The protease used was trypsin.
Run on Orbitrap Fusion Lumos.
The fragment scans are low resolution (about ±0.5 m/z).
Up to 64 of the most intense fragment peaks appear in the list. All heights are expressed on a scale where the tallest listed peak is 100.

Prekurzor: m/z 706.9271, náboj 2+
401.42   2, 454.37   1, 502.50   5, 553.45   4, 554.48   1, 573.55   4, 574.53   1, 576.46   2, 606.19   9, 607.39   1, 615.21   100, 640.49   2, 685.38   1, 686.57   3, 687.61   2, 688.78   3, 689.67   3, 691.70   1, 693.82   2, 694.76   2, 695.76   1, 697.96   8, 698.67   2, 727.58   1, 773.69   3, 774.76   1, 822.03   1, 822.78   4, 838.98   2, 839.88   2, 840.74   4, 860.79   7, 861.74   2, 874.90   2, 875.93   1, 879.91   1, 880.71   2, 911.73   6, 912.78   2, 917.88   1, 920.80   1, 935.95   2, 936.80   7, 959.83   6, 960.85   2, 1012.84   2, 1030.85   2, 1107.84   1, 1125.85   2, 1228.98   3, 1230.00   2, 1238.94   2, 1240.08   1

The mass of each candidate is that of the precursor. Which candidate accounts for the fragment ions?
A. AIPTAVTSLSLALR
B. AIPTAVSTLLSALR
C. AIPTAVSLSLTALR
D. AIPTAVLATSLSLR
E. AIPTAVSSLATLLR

E, namely AIPTAVSSLATLLR. Ion types: b and y; matched: 9 for A, 11 for B, 13 for C, 10 for D and 19 for E.

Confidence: firm
Annotated peaks: {"y4": 502.50, "b6": 553.45, "b6 iso1": 554.48, "y5": 573.55, "y5 iso1": 574.53, "y12-H2O++": 606.19, "y12++": 615.21, "y6": 686.57, "y6 iso1": 687.61, "y7": 773.69, "y7 iso1": 774.76, "b9-H2O": 822.78, "b9": 840.74, "y8": 860.79, "y8 iso1": 861.74, "b10": 911.73, "b10 iso1": 912.78, "y9": 959.83, "y9 iso1": 960.85, "y12": 1228.98, "y12 iso1": 1230.00, "b13": 1238.94, "b13 iso1": 1240.08}